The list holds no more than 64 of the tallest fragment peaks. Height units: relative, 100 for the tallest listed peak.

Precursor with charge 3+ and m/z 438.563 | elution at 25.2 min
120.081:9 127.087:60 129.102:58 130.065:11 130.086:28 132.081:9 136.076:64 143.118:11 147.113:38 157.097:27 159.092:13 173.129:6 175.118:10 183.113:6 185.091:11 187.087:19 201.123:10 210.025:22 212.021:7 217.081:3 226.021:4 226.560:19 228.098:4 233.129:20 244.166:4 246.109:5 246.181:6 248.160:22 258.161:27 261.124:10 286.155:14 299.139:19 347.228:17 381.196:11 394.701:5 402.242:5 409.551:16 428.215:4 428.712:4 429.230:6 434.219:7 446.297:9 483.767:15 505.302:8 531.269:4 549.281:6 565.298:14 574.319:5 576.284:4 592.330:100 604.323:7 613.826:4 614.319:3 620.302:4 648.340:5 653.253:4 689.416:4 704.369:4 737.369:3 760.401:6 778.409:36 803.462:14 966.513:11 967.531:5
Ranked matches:
1. SPYYNDKVTVK (99%)
Mods: none
Formula: C60H92N14O19
Matched intensity: 35%
Measured neutral mass: 1312.667 Da
Cleavage: one end was not made by the enzyme
Residues the ladder does not order: D6-K7
Assigned peaks:
120.081 9 n/a
127.087 60 n/a
129.102 58 y1-H2O
130.065 11 n/a
130.086 28 y1-NH3
132.081 9 n/a
136.076 64 immonium Y
143.118 11 n/a
147.113 38 y1
157.097 27 a2
159.092 13 n/a
173.129 6 n/a
175.118 10 n/a
183.113 6 n/a
185.091 11 b2
187.087 19 n/a
201.123 10 n/a
210.025 22 n/a
212.021 7 n/a
217.081 3 n/a
226.021 4 n/a
226.560 19 n/a
228.098 4 n/a
233.129 20 n/a
244.166 4 n/a
246.109 5 n/a
246.181 6 y2
248.160 22 n/a
258.161 27 n/a
261.124 10 n/a
286.155 14 n/a
299.139 19 n/a
347.228 17 y3
381.196 11 n/a
394.701 5 n/a
402.242 5 n/a
409.551 16 y10+++
428.215 4 n/a
428.712 4 n/a
429.230 6 n/a
434.219 7 n/a
446.297 9 y4
483.767 15 y8++
505.302 8 n/a
531.269 4 n/a
549.281 6 n/a
565.298 14 y9++
574.319 5 n/a
576.284 4 n/a
592.330 100 n/a
604.323 7 n/a
613.826 4 y10++
614.319 3 n/a
620.302 4 n/a
648.340 5 n/a
653.253 4 int PYYND
689.416 4 y6
704.369 4 n/a
737.369 3 n/a
760.401 6 n/a
778.409 36 n/a
803.462 14 y7
966.513 11 n/a
967.531 5 n/a

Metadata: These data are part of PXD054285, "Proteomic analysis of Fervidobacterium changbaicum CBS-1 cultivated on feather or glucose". Sample from Fervidobacterium changbaicum. Sample details: strain: CBS-1; genome: CP026721. The sample was digested using trypsin. Measurements were performed with Orbitrap Exploris 480 as the instrument.